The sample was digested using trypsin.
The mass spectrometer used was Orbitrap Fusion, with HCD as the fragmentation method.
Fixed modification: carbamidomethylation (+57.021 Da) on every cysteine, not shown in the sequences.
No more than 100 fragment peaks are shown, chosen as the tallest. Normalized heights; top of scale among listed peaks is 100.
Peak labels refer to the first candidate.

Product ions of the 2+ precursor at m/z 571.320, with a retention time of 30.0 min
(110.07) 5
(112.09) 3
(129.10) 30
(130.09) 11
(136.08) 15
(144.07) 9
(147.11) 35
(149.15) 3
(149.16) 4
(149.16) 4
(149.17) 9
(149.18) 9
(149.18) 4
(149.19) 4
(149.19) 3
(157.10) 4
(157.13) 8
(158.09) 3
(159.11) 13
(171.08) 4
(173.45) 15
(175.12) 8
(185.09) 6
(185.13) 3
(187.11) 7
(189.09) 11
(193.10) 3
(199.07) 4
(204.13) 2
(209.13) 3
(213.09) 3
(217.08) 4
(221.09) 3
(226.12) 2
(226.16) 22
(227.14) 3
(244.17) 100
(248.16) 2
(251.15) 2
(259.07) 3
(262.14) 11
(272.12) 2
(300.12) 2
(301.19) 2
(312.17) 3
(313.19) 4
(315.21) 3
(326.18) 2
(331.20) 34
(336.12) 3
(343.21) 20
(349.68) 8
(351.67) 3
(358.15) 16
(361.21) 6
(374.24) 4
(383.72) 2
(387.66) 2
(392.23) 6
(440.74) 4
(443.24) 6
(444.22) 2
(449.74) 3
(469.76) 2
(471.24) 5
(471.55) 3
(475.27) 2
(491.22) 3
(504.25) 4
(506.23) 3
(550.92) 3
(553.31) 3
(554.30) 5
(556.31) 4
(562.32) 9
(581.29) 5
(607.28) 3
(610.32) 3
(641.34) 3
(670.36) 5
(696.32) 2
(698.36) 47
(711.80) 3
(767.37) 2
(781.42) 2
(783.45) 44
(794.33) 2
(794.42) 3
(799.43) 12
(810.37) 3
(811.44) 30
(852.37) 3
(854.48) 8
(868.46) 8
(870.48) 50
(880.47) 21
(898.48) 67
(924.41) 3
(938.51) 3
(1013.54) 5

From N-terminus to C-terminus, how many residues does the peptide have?
11 residues.

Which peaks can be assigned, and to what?
112.09 immonium R-NH3
129.10 y1-H2O
130.09 y1-NH3
147.11 y1
157.10 int. PS-CO
159.11 a2
185.09 int. PS
187.11 b2
226.16 y2-H2O
227.14 y2-NH3
244.17 y2
312.17 b6-H2O++
313.19 y3-H2O
315.21 a3
326.18 b3-NH3
331.20 y3
343.21 b3
349.68 b7++
440.74 b9-H2O++
449.74 b9++
469.76 y9-NH3++
562.32 precursor-H2O++
641.34 b6
670.36 a7
698.36 b7
781.42 y8-H2O
783.45 a8
794.42 b8-NH3
799.43 y8
811.44 b8
870.48 a9
880.47 b9-H2O
898.48 b9
938.51 y9-NH3

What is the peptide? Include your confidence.
1. SVRPSNGISPK (0.99)

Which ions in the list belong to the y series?
y1, y2, y3 and y8.

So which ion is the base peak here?
The ion observed at m/z 244.17 is y2. It represents the last 2 residues (PK), charge 1+.

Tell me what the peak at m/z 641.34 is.
The m/z 641.34 peak is b6, meaning the first 6 residues (SVRPSN), charge 1+.